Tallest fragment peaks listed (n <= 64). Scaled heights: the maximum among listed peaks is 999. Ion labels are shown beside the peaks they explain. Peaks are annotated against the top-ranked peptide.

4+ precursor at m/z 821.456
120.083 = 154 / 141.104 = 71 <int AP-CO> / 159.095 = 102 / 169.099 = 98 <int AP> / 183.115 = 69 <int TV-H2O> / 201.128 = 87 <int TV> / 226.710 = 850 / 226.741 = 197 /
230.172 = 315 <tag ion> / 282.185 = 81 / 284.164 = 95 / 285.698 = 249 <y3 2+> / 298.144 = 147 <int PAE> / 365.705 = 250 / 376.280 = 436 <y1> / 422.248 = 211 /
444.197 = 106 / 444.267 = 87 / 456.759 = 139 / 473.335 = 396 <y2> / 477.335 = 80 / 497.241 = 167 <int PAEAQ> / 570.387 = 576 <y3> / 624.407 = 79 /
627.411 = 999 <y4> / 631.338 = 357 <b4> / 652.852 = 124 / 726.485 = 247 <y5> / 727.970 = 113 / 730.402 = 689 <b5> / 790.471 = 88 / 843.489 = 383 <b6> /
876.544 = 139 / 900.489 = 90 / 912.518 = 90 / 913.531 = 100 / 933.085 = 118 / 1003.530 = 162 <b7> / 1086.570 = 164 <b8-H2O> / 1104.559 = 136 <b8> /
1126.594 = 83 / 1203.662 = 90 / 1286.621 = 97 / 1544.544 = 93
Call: [TMT6plex]-GDTQVLC[Carbamidomethyl]TVTLGAPAEAQSLDSLVGPPK[TMT6plex] [good]
PTMs: a TMT 6/10/11-plex tag on the N-terminus, carbamidomethylation on C7 and a TMT 6/10/11-plex tag on K28
Monoisotopic mass: 3281.7583 Da
Measured neutral mass: 3281.795 Da
Residues whose order the peaks leave open: G1-Q4, V9-L23

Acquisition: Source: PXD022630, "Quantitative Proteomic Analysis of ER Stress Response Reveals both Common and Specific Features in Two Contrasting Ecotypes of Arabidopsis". organism=Arabidopsis thaliana. Experimental condition: material: whole seedlings. enzyme=trypsin. Measured on Q Exactive (HCD).